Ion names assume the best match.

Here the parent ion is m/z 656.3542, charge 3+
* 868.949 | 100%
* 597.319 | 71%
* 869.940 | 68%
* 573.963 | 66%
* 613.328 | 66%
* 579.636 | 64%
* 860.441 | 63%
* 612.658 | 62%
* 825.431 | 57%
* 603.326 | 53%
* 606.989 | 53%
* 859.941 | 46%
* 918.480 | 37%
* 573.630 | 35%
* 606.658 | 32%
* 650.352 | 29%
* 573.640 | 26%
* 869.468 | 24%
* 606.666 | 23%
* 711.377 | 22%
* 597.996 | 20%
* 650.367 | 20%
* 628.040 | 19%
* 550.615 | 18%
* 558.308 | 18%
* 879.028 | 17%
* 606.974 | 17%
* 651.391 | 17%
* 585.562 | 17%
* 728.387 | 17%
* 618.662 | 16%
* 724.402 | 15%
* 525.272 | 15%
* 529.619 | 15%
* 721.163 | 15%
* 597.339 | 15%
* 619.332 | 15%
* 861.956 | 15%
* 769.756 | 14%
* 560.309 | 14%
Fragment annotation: precursor-H2O^3+ = 650.352, b14^2+ = 711.377, b8 = 728.387, b16^2+ = 825.431, b17-H2O^2+ = 859.941, b17-NH3^2+ = 860.441, b17^2+ = 868.949, b18^2+ = 918.480
Call: ESVGKGAVHDVKDVLDSVL
Assignment confidence: probable
Other contenders: none
Modifications: none
Calculated monoisotopic mass: 1966.0371 Da
Error: +1.9 ppm
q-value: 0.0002
Protein match: Dermcidin (DCD, P81605)
Organism: Homo sapiens
Order not shown by the fragments: E1-V8, H9-V14, L15-D16

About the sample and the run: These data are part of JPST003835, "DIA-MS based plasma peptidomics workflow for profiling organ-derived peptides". The sample was prepared from Mus musculus. Conditions of this sample: material: liver; extract: endogenous peptide extract. No protease was added before measurement. For these measurements the instrument was timsTOF HT.